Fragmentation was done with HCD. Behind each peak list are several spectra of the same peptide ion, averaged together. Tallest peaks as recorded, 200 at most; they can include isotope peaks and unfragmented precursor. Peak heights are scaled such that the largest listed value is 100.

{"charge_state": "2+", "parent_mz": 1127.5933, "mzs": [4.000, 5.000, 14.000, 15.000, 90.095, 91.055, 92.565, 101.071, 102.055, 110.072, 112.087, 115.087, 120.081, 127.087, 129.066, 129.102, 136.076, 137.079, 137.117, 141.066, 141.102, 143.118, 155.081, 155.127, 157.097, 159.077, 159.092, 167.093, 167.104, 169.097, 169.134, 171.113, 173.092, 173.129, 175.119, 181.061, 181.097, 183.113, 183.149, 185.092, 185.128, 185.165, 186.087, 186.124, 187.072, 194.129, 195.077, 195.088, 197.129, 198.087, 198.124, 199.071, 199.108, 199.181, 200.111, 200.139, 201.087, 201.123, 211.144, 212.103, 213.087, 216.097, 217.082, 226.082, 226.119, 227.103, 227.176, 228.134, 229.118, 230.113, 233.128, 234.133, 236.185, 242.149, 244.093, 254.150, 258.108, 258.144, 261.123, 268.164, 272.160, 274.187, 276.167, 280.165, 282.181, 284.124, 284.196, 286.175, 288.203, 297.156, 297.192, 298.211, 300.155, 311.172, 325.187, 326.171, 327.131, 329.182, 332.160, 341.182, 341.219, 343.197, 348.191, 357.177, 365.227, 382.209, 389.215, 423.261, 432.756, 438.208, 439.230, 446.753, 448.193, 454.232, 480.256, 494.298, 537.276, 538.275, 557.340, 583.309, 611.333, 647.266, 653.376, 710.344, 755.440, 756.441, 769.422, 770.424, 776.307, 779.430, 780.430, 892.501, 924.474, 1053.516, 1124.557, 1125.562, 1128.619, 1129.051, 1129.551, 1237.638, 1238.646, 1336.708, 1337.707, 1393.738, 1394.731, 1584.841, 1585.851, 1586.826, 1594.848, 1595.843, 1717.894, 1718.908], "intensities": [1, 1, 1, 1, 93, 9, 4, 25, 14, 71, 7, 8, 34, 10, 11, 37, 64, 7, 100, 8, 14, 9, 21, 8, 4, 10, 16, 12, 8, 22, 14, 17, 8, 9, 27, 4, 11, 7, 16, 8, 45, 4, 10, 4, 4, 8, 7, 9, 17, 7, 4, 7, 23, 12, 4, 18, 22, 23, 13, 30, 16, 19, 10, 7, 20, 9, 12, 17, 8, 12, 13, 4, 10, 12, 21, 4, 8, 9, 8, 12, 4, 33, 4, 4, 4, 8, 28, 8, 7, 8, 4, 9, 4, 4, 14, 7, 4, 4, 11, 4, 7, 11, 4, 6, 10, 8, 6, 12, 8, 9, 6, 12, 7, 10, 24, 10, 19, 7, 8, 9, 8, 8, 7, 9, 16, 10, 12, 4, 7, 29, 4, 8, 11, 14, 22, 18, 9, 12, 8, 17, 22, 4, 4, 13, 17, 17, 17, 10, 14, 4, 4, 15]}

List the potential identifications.
VK[Label:13C(6)15N(2)]EGDPNLGVIAETLTEHGTR[Label:13C(6)15N(4)] [99%]

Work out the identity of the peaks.
102.055 imm(E), 110.072 imm(H), 185.128 y1, 236.185 b2, 268.164 y2-H2O, 286.175 y2, 325.187 y3-H2O, 326.171 y3-NH3, 343.197 y3, 365.227 b3, 480.256 y4, 537.276 b5, 538.275 b5 isotope, 710.344 y6, 924.474 y8, 1053.516 y9, 1124.557 y10, 1125.562 y10 isotope, 1237.638 y11, 1238.646 y11 isotope, 1336.708 y12, 1337.707 y12 isotope, 1393.738 y13, 1394.731 y13 isotope, 1717.894 y16

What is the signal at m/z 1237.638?
Ion: y11. m/z: 1237.638. Corresponds to the last 11 residues (IAETLTEHGTR), charge 1+.